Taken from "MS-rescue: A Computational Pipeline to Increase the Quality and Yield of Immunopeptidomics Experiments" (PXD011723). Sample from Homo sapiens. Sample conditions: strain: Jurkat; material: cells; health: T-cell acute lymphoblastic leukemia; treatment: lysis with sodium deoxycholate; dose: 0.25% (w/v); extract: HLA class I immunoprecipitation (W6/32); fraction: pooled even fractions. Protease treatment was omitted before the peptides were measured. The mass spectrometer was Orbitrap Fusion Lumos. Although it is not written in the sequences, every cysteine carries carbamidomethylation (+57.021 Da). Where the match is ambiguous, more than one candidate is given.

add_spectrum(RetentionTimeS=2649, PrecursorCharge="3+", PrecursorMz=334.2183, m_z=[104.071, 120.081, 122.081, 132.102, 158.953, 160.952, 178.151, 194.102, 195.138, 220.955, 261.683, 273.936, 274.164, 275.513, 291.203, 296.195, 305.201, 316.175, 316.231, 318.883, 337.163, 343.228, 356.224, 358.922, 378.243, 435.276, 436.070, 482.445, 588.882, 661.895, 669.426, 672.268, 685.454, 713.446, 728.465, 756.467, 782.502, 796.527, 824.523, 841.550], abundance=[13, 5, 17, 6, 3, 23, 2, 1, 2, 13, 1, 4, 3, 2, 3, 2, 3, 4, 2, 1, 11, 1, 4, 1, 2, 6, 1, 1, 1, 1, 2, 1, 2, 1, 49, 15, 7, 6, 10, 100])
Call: RPRKAFLL, moderate, 75% / none of these, very low, 25%
Measured neutral mass: 999.633 Da
Fragment ions: 132.102 y1 +L | 296.195 y5++ | 305.201 b5++ | 756.467 b6 +F | 435.276 b7++ +L | 728.465 a6 | 120.081 immonium F